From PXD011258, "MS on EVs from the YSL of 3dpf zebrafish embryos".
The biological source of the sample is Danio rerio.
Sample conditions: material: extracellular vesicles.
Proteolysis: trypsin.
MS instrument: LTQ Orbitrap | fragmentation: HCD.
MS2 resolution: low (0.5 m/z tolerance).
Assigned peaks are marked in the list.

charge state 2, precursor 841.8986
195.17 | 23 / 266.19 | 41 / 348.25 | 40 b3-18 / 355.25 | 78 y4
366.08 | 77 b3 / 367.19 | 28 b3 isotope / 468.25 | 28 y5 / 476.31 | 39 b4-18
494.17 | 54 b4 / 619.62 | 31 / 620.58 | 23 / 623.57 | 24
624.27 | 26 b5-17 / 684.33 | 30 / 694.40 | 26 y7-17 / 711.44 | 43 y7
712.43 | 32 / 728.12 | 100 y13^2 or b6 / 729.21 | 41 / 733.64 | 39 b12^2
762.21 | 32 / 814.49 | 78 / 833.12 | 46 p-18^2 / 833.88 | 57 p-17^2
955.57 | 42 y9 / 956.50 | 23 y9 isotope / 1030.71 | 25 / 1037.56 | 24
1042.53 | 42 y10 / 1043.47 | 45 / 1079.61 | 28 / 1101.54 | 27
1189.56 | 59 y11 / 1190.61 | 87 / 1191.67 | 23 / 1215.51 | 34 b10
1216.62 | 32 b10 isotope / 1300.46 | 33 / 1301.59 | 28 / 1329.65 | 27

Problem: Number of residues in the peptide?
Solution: Residues: 15.

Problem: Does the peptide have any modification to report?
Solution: Negative.

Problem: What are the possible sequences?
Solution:
#1 EVHQFSPFNEIHGAA 99%

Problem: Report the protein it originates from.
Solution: Vitellogenin 2 (vtg2, Q1MTC4), residues 240 to 254.

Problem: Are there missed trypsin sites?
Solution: None were missed.